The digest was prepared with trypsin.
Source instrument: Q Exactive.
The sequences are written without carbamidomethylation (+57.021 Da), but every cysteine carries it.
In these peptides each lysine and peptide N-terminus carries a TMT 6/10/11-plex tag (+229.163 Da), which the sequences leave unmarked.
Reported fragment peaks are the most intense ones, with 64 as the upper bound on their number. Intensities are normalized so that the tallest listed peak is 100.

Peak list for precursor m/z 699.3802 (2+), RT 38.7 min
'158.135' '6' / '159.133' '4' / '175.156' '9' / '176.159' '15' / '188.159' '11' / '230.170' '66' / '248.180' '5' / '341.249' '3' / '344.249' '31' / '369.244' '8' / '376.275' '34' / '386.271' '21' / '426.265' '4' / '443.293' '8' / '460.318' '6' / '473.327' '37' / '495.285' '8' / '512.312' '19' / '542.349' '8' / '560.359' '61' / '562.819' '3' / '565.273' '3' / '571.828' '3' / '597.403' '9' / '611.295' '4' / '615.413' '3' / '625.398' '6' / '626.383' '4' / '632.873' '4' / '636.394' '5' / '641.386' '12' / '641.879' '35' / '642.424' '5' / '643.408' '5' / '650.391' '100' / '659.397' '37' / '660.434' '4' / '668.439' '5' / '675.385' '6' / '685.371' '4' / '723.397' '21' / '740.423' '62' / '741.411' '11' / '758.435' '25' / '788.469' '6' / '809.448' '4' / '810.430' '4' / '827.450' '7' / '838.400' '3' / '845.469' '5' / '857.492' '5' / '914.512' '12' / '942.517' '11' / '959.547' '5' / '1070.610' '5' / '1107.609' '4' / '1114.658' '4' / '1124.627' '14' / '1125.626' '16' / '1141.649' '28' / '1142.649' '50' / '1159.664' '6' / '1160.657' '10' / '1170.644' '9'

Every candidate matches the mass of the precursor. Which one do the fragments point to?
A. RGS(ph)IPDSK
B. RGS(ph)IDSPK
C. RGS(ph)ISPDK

Option B: RGS(ph)IDSPK.

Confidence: fairly confident
Other possibilities: RGSIDS(ph)PK, doubtful
Annotation (first sequence): y1 (376.28), y2 (473.33), y3 (560.36), y4 (675.39), y5 (788.47), b1 (386.27), b2 (443.29), b5 (838.40), y3-H2O (542.35), y6-H3PO4 (857.49), y7-H3PO4 (914.51), b2-NH3 (426.27), b3-H3PO4 (512.31), b4-H3PO4 (625.40), b5-H3PO4 (740.42), b6-H3PO4 (827.45), precursor-H3PO4^2+ (650.39), intact tag (230.17)